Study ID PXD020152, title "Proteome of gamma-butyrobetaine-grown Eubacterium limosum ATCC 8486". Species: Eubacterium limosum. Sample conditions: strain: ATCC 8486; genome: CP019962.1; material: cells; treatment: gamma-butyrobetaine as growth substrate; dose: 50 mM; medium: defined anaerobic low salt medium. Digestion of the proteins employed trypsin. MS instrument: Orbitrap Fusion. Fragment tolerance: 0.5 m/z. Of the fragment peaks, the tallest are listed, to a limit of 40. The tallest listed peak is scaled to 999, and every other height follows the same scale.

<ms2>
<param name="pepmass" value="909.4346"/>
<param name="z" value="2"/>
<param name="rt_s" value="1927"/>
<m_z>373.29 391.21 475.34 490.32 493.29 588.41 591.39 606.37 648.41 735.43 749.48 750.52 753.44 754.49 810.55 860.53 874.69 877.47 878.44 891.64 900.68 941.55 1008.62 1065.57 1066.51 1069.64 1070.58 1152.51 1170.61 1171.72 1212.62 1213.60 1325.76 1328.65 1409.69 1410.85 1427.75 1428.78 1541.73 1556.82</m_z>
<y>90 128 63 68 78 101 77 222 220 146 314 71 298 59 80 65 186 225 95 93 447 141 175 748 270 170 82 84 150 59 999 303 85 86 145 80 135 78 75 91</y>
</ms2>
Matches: {"IYDTLFGMQTGTVEDK": "secure, 99%"}
Modifications: none | Backbone bonds with an ion: 12 of 15 | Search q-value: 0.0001 | Stretches of unproven order: I1-Y2, D3-T4, D15-K16
Peak assignments: [(373.29, "y3-H2O+"), (391.21, "y3+"), (475.34, "b4-H2O+"), (490.32, "y4+"), (493.29, "b4+"), (588.41, "b5-H2O+"), (591.39, "y5+"), (606.37, "b5+"), (648.41, "y6+"), (735.43, "b6-H2O+"), (749.48, "y7+"), (750.52, "y7+ 13C"), (753.44, "b6+"), (754.49, "b6+ 13C"), (810.55, "b7+"), (860.53, "y8-NH3+"), (877.47, "y8+"), (878.44, "y8+ 13C"), (900.68, "precursor-H2O++"), (941.55, "b8+"), (1008.62, "y9+"), (1065.57, "y10+"), (1066.51, "y10+ 13C"), (1069.64, "b9+"), (1070.58, "b9+ 13C"), (1152.51, "b10-H2O+"), (1170.61, "b10+"), (1171.72, "b10+ 13C"), (1212.62, "y11+"), (1213.60, "y11+ 13C"), (1325.76, "y12+"), (1328.65, "b12+"), (1409.69, "b13-H2O+ or y13-NH3+"), (1427.75, "b13+"), (1428.78, "b13+ 13C"), (1541.73, "y14+"), (1556.82, "b14+")]